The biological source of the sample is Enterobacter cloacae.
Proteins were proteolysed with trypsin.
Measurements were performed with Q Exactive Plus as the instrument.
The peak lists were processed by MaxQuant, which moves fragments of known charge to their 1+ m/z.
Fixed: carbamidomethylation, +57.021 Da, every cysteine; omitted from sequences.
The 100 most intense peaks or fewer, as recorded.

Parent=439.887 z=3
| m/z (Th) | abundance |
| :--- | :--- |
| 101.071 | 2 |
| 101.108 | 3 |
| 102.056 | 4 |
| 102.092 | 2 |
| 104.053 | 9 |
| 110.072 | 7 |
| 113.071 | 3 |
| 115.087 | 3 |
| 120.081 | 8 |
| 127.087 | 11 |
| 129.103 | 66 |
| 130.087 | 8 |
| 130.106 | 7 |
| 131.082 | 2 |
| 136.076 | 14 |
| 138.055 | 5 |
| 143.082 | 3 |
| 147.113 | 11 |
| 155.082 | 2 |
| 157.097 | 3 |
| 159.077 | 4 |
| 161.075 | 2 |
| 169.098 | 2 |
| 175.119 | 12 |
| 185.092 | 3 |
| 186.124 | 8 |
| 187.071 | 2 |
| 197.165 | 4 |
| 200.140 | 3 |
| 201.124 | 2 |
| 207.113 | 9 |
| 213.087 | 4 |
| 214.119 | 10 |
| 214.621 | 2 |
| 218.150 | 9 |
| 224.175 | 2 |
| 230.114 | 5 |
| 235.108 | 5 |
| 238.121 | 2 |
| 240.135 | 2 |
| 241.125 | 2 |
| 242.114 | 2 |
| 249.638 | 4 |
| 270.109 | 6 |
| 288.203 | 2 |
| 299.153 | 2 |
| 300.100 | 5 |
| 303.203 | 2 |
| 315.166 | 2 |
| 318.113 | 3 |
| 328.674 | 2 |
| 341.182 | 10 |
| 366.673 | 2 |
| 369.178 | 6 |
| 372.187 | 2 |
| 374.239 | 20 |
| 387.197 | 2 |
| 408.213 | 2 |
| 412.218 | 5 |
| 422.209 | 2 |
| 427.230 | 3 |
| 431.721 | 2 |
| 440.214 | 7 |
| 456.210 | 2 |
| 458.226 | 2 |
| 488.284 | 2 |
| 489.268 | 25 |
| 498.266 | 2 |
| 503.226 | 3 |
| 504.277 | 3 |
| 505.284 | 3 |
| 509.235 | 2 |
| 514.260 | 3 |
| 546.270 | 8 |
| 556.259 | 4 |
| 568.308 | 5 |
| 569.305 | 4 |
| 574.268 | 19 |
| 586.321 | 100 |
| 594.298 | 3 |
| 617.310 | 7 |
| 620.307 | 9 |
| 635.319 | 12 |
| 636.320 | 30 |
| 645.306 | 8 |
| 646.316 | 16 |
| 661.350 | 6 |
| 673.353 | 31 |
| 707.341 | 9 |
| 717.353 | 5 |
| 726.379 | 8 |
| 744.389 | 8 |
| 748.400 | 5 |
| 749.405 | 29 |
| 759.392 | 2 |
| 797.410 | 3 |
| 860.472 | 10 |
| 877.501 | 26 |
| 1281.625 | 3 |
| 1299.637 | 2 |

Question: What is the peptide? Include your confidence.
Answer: GKEGMAASPDGVAK [99%]

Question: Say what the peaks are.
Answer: 101.108 immonium K, 102.056 immonium E, 104.053 immonium M, 129.103 y1-H2O, 130.087 y1-NH3, 130.106 y1-H2O iso1, 147.113 y1, 169.098 b2-NH3, 186.124 b2, 200.140 y2-H2O, 201.124 y2-NH3, 218.150 y2, 230.114 internal AAS, 270.109 internal PDG, 300.100 internal EGM-H2O, 315.166 b3, 318.113 internal EGM, 366.673 b8++, 369.178 internal PDGV, 372.187 b4, 374.239 y4, 408.213 y9++, 440.214 internal PDGVA, 489.268 y5, 503.226 b5, 546.270 a6, 556.259 b6-H2O, 568.308 y6-H2O, 574.268 b6, 586.321 y6, 617.310 a7, 645.306 b7, 673.353 y7, 726.379 y8-H2O, 744.389 y8, 797.410 y9-H2O

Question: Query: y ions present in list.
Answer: y1, y2, y4, y5, y6, y7, y8 and y9.

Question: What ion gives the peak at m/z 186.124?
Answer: The ion observed at m/z 186.124 is b2. It represents the first 2 residues (GK), charge 1+.

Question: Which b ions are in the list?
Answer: b2, b3, b4, b5, b6, b7 and b8.

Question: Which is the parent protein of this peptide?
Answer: Alkyl hydroperoxide reductase protein C22 (HWQ14_22465, A0A7H8UKU8), residues 178 to 191; it is shared, with other genes numbering 3.